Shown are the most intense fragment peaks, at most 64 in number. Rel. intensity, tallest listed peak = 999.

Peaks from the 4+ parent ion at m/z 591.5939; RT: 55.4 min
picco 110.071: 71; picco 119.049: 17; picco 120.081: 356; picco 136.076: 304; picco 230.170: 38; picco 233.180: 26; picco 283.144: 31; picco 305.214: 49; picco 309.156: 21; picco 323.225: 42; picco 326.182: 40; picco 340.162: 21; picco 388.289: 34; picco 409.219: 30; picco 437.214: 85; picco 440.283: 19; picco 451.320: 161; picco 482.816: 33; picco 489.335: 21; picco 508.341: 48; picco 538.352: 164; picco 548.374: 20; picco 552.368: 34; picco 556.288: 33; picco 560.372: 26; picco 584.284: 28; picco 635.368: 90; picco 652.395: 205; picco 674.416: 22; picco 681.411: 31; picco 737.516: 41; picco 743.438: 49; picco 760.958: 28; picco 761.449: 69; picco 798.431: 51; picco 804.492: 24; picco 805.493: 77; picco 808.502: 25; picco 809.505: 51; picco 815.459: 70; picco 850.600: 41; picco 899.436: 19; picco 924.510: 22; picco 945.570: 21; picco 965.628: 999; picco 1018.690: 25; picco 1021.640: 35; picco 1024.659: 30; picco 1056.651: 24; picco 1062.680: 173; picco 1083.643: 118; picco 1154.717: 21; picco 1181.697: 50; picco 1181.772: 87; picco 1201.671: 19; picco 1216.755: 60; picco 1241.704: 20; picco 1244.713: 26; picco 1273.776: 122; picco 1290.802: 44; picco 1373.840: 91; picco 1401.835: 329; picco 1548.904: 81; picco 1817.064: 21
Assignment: (tmtpro)-K(tmtpro)LDPPGGQFYNSK(tmtpro) 99%
Chemical formula: C90[13C]21H174N20[15N]6O29
Bond coverage: 11 of 12
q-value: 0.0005
Protein's organism: Rattus norvegicus
Measured neutral mass: 2362.346 Da
Annotation:
965.63  b3
120.08  imm F
1401.84  b8
136.08  imm Y
652.40  y3
1062.68  b4
538.35  y2
451.32  y1
1273.78  b7
1373.84  a8
635.37  y3-17
437.21  int(PPGGQ)
1548.90  b9
815.46  y4
1216.76  b6
798.43  y4-17
305.21  cleaved tag
850.60  b2
737.52  b1
584.28  int(PPGGQF)
340.16  int(PGGQ)
309.16  int(PPGG)

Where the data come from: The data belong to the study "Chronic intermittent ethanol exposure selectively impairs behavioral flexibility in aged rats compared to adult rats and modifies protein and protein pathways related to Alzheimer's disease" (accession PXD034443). Material from Rattus norvegicus was analysed. Sample conditions: material: hippocampus; time: aged (70 weeks old at start); tmt mix: ethanol gavage and water gavage rats; fraction: 14. The protein sample was treated with trypsin for digestion. The measurements were made on Q Exactive HF.